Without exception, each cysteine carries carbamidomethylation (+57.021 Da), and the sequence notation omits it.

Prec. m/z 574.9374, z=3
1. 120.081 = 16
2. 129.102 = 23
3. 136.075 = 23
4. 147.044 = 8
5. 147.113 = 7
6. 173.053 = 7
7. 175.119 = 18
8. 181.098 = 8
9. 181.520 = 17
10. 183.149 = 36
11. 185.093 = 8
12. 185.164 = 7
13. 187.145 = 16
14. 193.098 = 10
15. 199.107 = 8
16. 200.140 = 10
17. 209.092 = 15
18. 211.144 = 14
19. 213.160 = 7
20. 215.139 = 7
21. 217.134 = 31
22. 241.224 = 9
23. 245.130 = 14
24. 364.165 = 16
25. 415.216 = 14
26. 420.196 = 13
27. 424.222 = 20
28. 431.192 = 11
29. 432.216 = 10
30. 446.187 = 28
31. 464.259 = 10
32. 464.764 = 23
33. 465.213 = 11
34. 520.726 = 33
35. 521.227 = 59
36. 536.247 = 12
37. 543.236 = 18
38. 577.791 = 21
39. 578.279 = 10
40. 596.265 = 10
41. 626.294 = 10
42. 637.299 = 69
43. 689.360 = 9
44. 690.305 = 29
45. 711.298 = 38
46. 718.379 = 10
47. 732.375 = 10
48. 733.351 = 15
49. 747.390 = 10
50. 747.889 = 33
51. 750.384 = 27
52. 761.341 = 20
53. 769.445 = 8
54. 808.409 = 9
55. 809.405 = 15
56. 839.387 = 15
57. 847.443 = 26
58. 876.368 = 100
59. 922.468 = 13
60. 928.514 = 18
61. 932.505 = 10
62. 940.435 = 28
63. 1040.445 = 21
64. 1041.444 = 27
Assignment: RCEPFADPLTATCGK (confidence 0.99)
Molecular formula: C72H115N21O24S2 | Calculated monoisotopic mass: 1721.7865 Da | Error: +2.2 ppm | Matched intensity: 39% | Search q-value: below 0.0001 | Species: Toxoplasma gondii | Residues whose order the peaks leave open: R1-E3, C13-G14
What each peak is: 120.081 = imm F | 129.102 = y1-H2O | 147.113 = y1 | 364.165 = y3 | 415.216 = y8-H2O^2+ | 424.222 = y8^2+ | 431.192 = internal-PFAD | 446.187 = b3 | 465.213 = y4 | 536.247 = y5 | 543.236 = b4 | 637.299 = y6 | 690.305 = b5 | 732.375 = y7-H2O | 733.351 = y7-NH3 | 750.384 = y7 | 761.341 = b6 | 847.443 = y8 | 876.368 = b7

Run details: Organism: Toxoplasma gondii ME49. The sample: strain: ME49; extract: in-gel tryptic digest. The digest was prepared with trypsin. MS instrument: Orbitrap Eclipse.